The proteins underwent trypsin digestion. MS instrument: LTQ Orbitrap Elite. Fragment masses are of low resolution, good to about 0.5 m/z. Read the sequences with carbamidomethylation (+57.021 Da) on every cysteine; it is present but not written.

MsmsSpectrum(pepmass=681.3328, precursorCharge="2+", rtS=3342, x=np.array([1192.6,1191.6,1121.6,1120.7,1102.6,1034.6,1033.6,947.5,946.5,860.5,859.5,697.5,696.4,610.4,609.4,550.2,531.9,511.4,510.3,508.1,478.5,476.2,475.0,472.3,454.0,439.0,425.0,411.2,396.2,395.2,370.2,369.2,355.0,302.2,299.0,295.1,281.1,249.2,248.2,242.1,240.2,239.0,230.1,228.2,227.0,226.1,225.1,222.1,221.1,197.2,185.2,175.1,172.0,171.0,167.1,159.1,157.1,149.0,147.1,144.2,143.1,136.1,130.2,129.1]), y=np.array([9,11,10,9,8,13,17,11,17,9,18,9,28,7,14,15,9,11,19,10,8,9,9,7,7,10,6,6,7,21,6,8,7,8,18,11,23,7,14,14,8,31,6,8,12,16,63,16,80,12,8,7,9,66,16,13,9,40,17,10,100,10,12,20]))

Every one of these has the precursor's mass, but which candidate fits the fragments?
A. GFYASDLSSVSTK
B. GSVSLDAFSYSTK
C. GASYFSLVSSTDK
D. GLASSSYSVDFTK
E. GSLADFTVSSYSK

Candidate D. Per candidate, the matched b and y ions number 3 for A, 3 for B, 2 for C, 13 for D and 3 for E.

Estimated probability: 99%
Assignments: y1-H2O at 129.1 | imm Y at 136.1 | a2 at 143.1 | y1 at 147.1 | b2 at 171.0 | y2-H2O at 230.1 | b3 at 242.1 | y2 at 248.2 | y3 at 395.2 | y3 M+1 at 396.2 | y4 at 510.3 | y5 at 609.4 | y5 M+1 at 610.4 | y6 at 696.4 | y6 M+1 at 697.5 | y7 at 859.5 | y7 M+1 at 860.5 | y8 at 946.5 | y8 M+1 at 947.5 | y9 at 1033.6 | y9 M+1 at 1034.6 | y10-H2O at 1102.6 | y10 at 1120.7 | y11 at 1191.6 | y11 M+1 at 1192.6